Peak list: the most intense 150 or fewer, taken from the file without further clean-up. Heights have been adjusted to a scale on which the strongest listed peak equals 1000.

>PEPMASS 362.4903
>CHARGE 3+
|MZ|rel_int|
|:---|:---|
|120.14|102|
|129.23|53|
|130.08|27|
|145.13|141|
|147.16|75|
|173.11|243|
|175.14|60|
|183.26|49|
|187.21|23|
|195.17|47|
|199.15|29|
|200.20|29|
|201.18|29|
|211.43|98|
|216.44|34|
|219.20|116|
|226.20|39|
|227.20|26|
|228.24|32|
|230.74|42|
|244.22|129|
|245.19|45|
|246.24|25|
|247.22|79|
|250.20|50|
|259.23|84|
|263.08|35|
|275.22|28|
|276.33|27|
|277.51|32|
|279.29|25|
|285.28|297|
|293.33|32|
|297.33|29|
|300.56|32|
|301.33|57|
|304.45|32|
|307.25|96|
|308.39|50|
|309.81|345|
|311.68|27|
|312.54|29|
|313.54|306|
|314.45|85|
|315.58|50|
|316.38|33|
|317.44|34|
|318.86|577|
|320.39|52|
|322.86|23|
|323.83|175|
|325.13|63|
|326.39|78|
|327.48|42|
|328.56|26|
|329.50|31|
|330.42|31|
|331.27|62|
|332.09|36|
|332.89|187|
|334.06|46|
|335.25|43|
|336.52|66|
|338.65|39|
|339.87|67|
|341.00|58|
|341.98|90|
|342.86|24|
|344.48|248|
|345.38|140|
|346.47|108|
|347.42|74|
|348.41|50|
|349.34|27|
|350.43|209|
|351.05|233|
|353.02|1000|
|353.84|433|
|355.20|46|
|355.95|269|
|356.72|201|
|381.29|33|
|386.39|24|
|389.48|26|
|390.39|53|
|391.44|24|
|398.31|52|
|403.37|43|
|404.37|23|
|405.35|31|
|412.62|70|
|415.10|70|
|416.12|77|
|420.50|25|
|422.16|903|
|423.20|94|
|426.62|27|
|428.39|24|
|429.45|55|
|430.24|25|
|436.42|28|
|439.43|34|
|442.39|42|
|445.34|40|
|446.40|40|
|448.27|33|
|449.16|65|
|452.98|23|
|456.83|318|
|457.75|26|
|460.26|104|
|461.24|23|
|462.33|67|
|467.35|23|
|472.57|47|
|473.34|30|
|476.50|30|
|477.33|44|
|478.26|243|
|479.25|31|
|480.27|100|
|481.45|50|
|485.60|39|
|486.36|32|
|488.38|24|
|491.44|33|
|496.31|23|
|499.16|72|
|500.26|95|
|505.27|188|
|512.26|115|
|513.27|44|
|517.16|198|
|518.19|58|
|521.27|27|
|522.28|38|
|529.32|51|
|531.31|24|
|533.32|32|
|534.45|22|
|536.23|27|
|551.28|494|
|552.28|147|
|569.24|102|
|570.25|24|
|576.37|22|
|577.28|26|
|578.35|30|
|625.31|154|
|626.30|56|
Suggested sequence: DKSEGFDC(cam)K (secure, 99%)
PTMs: carbamidomethylation on C8 | Explained intensity: 20% | Bond coverage: 5 of 8
Assigned peaks: 307.25 (y2+), 422.16 (y3+), 569.24 (y4+), 285.28 (y4++), 313.54 (y5++), 244.22 (b2+), 460.26 (b4+), 517.16 (b5+), 259.23 (b5++), 332.89 (b6++), 120.14 (F immonium), 423.20 (y3+ isotope), 461.24 (b4+ isotope), 518.19 (b5+ isotope), 570.25 (y4+ isotope)

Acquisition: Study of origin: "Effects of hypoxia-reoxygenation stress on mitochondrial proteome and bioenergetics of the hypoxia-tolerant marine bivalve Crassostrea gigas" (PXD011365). The sample comes from Magallana gigas. Sample details: material: gill mitochondria; extract: phosphoprotein-enriched mitochondrial proteins. The digesting enzyme was trypsin. Fragment m/z values are accurate only to about 0.5.